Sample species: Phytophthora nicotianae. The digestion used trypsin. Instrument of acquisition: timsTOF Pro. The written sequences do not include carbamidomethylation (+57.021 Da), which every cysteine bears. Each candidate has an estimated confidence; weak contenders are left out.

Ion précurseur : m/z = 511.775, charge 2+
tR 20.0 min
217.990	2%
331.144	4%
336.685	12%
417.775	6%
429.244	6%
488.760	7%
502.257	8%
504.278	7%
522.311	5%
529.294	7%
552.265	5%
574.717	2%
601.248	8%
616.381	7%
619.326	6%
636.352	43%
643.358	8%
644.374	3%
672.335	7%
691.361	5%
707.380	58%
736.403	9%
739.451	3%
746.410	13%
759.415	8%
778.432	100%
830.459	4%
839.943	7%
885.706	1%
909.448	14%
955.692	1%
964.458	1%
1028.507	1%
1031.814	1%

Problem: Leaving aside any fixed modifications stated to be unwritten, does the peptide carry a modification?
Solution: No reportable modification.

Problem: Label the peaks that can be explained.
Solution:
y4	522.31
y6 +GG	636.35
y7 +A	707.38
y8 +A	778.43
y9 +M	909.45
y6-NH3	619.33
internal MAAG	331.14

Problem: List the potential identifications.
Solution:
  IMAAGGTVFR [99%]

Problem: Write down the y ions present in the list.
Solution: y4, y6, y7, y8 and y9.

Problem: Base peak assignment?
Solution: The annotation at m/z 778.432 is y8, which stands for the last 8 residues (AAGGTVFR), charge 1+.